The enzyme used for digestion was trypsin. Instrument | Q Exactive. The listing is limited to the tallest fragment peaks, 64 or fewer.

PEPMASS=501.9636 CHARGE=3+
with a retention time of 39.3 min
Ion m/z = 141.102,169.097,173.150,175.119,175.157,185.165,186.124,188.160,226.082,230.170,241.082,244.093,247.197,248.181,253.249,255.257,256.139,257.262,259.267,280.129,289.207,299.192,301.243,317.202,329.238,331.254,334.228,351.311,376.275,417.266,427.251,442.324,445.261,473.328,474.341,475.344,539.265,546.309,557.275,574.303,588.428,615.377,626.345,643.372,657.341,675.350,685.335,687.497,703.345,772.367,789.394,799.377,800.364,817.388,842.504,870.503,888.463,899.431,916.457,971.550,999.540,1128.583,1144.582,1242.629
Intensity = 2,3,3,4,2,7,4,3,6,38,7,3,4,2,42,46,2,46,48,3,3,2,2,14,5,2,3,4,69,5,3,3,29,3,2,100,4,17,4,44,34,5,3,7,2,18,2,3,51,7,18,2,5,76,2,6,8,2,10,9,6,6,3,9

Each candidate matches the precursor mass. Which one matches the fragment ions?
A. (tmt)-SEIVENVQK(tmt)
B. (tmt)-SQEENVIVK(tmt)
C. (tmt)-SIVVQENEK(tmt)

Selected: B, (tmt)-SQEENVIVK(tmt). Count of matched b and y ions: 2 for A, 10 for B and 2 for C.

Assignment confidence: near certain, 99%
Ion assignments: 475.34: y2 | 817.39: b5 | 376.28: y1 | 703.35: b4 | 574.30: b3 | 230.17: cleaved tag | 588.43: y3 | 445.26: b2 | 675.35: a4 | 789.39: a5 | 546.31: a3 | 317.20: b1 | 916.46: b6 | 888.46: a6 | 226.08: internal EN-H2O | 417.27: a2 | 800.36: b5-NH3 | 557.28: b3-NH3 | 244.09: internal EN | 289.21: a1 | 427.25: b2-H2O | 687.50: y4 | 899.43: b6-NH3 | 799.38: b5-H2O | 685.34: b4-H2O